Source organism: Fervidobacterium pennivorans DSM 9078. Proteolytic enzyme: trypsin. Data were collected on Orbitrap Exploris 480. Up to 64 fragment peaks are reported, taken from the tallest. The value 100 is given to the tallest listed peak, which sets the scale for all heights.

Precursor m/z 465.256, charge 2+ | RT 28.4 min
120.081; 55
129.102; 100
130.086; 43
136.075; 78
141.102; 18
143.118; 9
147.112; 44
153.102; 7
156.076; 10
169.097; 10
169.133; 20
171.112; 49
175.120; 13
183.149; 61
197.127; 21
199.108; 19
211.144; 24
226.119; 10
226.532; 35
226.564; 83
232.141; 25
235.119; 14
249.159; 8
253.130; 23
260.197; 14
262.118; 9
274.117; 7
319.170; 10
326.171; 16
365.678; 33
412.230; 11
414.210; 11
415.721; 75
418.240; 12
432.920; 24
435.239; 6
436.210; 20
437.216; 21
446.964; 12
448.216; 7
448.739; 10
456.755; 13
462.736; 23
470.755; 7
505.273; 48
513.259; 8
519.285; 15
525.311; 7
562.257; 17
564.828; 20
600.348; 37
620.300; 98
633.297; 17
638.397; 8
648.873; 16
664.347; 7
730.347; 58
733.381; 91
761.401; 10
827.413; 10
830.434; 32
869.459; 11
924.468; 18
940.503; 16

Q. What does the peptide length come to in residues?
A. Its length is 9 residues.

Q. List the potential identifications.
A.
#1 VPLDSVGRS	confident, 99%

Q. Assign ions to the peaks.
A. 319.170 -> y3 +GRS, 418.240 -> y4 +V, 505.273 -> y5 +S, 620.300 -> y6 +D, 733.381 -> y7 +L, 830.434 -> y8 +P, 415.721 -> y8 2+, 197.127 -> b2 +VP, 169.133 -> a2, 326.171 -> internal PLD

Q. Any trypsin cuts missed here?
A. 1, located after R8.